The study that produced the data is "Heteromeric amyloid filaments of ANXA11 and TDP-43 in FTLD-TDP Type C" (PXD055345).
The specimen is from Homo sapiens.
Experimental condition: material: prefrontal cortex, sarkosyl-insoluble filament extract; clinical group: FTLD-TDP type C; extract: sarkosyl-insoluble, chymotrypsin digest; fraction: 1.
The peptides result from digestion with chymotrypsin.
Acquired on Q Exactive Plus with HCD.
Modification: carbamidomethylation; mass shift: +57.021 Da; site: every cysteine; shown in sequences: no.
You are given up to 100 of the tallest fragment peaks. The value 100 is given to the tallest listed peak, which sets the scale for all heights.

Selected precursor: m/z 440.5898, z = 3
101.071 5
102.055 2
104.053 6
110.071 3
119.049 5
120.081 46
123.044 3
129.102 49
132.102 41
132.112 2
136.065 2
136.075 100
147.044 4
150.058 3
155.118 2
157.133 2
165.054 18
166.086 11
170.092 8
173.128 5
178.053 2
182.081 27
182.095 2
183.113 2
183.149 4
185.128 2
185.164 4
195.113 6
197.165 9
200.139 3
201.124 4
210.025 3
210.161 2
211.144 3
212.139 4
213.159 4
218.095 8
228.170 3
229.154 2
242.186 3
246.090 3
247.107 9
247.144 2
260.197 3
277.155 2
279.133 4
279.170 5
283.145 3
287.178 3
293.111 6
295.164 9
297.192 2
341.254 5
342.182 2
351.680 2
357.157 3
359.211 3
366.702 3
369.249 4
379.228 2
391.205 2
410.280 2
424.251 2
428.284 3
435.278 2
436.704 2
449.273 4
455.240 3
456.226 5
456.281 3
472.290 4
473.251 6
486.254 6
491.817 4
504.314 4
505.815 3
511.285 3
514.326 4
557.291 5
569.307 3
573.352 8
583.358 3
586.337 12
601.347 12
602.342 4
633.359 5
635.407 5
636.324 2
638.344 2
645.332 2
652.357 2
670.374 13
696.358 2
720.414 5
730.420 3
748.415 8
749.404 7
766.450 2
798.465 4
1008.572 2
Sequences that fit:
  KIEDAIKVLQY (confidence 0.99)
Mods: none; Precursor mass error: -1.6 ppm; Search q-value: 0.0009; Source protein: Diphosphoinositol polyphosphate phosphohydrolase 1 (NUDT3, O95989); Species: Homo sapiens; Measured neutral mass: 1318.748 Da
Peak labels: 182.081: y1, 242.186: b2, 486.254: b4, 557.291: b5, 670.374: b6, 798.465: b7, 449.273: b8^2+, 505.815: b9^2+, 293.111: y2-NH3, 633.359: y5-NH3, 341.254: internal-IKV, 101.071: imm(Q), 102.055: imm(E), 136.075: imm(Y)
Likely also present: NMKVLYL, 2+, precursor 440.75. Ions: 132.102: y1, 246.090: b2, 295.164: y2, 473.251: b4, 586.337: b5, 635.407: y5, 749.404: b6, 766.450: y6